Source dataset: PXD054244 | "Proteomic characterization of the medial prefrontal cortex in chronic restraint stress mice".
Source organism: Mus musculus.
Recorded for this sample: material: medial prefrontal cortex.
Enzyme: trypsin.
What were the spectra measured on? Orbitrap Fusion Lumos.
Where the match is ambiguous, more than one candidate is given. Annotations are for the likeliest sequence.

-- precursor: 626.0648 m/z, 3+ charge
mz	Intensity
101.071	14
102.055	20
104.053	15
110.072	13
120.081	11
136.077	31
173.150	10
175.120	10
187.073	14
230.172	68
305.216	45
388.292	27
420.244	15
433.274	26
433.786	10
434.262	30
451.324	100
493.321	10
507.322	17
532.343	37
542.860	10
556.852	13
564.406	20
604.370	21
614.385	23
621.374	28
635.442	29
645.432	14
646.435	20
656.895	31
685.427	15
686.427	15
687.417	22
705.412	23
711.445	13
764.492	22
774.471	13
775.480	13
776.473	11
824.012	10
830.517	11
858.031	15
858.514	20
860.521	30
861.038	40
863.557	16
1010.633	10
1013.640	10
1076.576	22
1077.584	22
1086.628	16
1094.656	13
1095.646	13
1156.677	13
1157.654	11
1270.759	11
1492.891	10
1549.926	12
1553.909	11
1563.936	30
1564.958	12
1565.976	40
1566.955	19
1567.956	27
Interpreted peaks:
  451.324 y1
  564.406 y2
  635.442 y3
  764.492 y4
  863.557 y5
  1010.633 y6
  434.262 b1
  433.786 b2^2
  1013.640 b3
  507.322 b3^2
  556.852 b4^2
  621.374 b5^2
  656.895 b6^2
  102.055 imm. E
  120.081 imm. F
  305.216 intact tag
Putative peptide: (+304.21)-EK(+304.21)FVEALK(+304.21) [confident, 99%]
Modifications: a TMTpro tag on the N-terminus, a TMTpro tag on K2 and a TMTpro tag on K8 | Elemental formula: C69[13C]21H149N13[15N]6O22 | Theoretical neutral mass: 1875.1651 Da | Precursor error: +4.0 ppm | Cleavages seen: 7 of 7 | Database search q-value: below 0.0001 | From protein: Phosphomannomutase 1 (Pmm1, O35621) | Residues: 164-171 | Order taken from the database: none